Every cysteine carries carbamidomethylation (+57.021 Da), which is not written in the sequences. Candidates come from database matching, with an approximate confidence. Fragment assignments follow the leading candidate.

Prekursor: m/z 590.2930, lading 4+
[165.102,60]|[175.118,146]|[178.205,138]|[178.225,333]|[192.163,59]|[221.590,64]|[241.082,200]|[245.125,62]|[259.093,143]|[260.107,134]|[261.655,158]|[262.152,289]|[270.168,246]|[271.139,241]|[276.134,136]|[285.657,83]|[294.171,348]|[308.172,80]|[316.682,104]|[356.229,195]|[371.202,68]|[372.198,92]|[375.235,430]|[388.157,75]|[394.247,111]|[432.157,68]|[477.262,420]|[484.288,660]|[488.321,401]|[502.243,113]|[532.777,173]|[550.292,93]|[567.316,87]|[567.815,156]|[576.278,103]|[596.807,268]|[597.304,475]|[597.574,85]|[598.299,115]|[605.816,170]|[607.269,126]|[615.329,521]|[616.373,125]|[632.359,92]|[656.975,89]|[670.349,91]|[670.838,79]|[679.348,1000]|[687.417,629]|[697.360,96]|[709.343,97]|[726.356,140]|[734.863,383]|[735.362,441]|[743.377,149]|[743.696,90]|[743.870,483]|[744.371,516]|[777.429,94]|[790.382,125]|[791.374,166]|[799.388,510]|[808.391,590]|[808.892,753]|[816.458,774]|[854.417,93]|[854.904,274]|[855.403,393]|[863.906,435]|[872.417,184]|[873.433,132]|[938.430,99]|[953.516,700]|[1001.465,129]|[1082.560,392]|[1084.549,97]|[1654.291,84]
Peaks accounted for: 175.118 (y(1) +R), 262.152 (y(2) +S), 375.235 (y(3) +L), 488.321 (y(4) +L), 616.373 (y(5) +Q), 687.417 (y(6) +A), 816.458 (y(7) +E), 953.516 (y(8) +H), 477.262 (y(8) 2+), 1082.560 (y(9) +E), 605.816 (y(10) 2+ +Q), 679.348 (y(11) 2+ +F), 743.870 (y(12) 2+ +E), 808.391 (y(13) 2+ +E), 356.229 (b(2) +LK(+114.04)), 484.288 (b(3) +Q), 615.329 (b(4) +M), 308.172 (b(4) 2+), 372.198 (b(5) 2+ +Q), 1001.465 (b(7) +EE), 245.125 (y(2)-NH3), 532.777 (y(9)-H2O 2+), 596.807 (y(10)-H2O 2+), 597.304 (y(10)-NH3 2+), 670.349 (y(11)-H2O 2+), 670.838 (y(11)-NH3 2+), 734.863 (y(12)-H2O 2+), 735.362 (y(12)-NH3 2+), 799.388 (y(13)-H2O 2+), 863.906 (y(14)-NH3 2+), 598.299 (b(4)-NH3), 726.356 (b(5)-NH3), 854.417 (b(6)-H2O), 855.403 (b(6)-NH3), 241.082 (int EE-H2O), 259.093 (int EE), 260.107 (int QM), 276.134 (int FQ), 371.202 (int K(+114.04)Q), 502.243 (int K(+114.04)QM), 744.371 (y(12) 2+ isotope), 808.892 (y(13) 2+ isotope)
Peptide matches:
  LK(+114.04)QMQEEFQEHEAQLLSR, confident, 99%
Calculated monoisotopic mass: 2357.1434 Da; Error: -0.2 ppm; Cleavages seen: 16 of 17; Taxon: Homo sapiens; Order taken from the database: L1-K2

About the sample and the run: Taxonomy: Homo sapiens. The peptides come from proteins digested with trypsin. Spectra were acquired by HCD fragmentation; the instrument was Orbitrap Fusion Lumos.